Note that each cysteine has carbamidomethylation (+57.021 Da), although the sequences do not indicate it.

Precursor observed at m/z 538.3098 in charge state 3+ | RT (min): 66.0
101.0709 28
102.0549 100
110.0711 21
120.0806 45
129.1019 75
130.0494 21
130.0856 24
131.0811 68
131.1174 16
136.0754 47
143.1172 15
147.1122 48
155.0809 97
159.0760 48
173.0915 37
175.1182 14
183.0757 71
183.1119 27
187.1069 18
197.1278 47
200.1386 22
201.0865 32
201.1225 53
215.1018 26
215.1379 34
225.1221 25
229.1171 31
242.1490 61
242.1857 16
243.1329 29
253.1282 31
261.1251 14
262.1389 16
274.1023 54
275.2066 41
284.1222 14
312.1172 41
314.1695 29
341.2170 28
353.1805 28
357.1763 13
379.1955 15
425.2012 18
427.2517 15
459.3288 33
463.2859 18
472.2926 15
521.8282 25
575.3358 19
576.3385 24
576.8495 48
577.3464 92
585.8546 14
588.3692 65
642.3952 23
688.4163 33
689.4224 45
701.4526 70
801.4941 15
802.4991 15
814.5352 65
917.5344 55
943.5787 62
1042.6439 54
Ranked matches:
- EAELQVELLEALKK | near certain
Mods: none | Elemental formula: C72H125N17O24 | Calculated mass: 1611.9083 Da | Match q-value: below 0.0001 | Protein match: Major antigen-like (LOC116302482, A0A6P8ILJ0) | Position in protein: 2553-2566 | Measured neutral mass: 1611.908 Da | Residues whose order the peaks leave open: E1-A2, A11-L12
Peak annotations: 101.0709: immonium Q | 102.0549: a1 | 129.1019: y1-H2O | 130.0856: y1-NH3 | 147.1122: y1 | 173.0915: a2 | 183.0757: b2-H2O | 201.0865: b2 | 201.1225: internal-VE-CO | 215.1379: internal-EL-CO | 225.1221: internal-EL-H2O | 229.1171: internal-VE | 242.1490: internal-LQ | 242.1857: internal-LK | 243.1329: internal-EL | 275.2066: y2 | 312.1172: b3-H2O | 314.1695: internal-AEL | 341.2170: internal-LQV | 357.1763: internal-QVE | 425.2012: b4-H2O | 427.2517: internal-LLEA | 459.3288: y4 | 463.2859: y8-H2O(2+) | 472.2926: y8(2+) | 521.8282: y9(2+) | 576.8495: y10-H2O(2+) | 577.3464: y10-NH3(2+) | 585.8546: y10(2+) | 588.3692: y5 | 642.3952: y11(2+) | 701.4526: y6 | 814.5352: y7 | 943.5787: y8 | 1042.6439: y9

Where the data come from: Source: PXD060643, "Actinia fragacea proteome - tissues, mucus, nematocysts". Sample from Actinia fragacea. The sample: material: nematocysts; extract: SDT buffer protein extract, trypsin digest. Proteins were proteolysed with trypsin. Which instrument? Q Exactive HF.